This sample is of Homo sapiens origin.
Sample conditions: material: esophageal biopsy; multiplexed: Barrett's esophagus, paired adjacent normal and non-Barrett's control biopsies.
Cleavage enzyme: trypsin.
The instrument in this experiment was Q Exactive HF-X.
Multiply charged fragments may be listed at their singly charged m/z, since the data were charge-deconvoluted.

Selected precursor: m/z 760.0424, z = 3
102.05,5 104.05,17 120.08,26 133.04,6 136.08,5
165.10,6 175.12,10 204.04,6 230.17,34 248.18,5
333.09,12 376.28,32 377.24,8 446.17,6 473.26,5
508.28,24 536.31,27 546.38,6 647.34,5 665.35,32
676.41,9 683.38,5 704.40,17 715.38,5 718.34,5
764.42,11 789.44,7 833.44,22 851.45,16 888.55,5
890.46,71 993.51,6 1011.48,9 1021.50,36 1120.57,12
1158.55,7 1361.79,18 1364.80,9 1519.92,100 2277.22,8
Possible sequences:
1. [TMT6plex]-FMPVEGMVFC[Carbamidomethyl]SVEC[Carbamidomethyl]K[TMT6plex] 99%
Elemental formula: C95[13C]8H162N20[15N]2O27S4; Calculated mass: 2277.1072 Da; Error: -0.8 ppm; Intensity explained: 66%; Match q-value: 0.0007; Organism: Homo sapiens; Neutral mass: 2277.105 Da
Ion assignments: {"102.05": "imm E", "104.05": "imm M", "120.08": "imm F", "133.04": "imm C(cam)", "230.17": "cleaved tag", "376.28": "y1", "377.24": "b1", "508.28": "b2", "536.31": "y2", "647.34": "y3-H2O", "665.35": "y3", "676.41": "a4", "704.40": "b4", "764.42": "y4", "833.44": "b5", "851.45": "y5", "890.46": "b6", "993.51": "a7", "1011.48": "y6", "1021.50": "b7", "1120.57": "b8", "1158.55": "y7"}